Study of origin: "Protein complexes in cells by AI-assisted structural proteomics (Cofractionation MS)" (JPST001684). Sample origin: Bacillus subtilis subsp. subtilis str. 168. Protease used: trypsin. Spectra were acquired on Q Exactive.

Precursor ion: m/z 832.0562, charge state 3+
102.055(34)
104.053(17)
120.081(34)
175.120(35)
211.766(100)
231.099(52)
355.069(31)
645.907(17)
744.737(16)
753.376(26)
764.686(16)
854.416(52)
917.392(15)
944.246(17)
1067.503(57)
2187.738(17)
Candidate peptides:
- TEIPHAWTMMEVDVTNMVAYR | good
Modifications: none | Theoretical neutral mass: 2493.1491 Da | Mass error: -0.9 ppm | Intensity explained: 51% | Cleavages seen: 5 of 20 | Protein match: Lipoamide acyltransferase component of branched-chain alpha-keto acid dehydrogenase complex (bfmBB, P37942) | Residues: 215-235 | Species: Bacillus subtilis | Measured neutral mass: 2493.147 Da | Order not fixed by the main ion series: T1-E2, I3-M9, M10-V14, N16-Y20
Annotation: 175.12: y1 | 753.38: y6 | 854.42: y7 | 231.10: b2 | 1067.50: b9 | 102.06: immonium E | 104.05: immonium M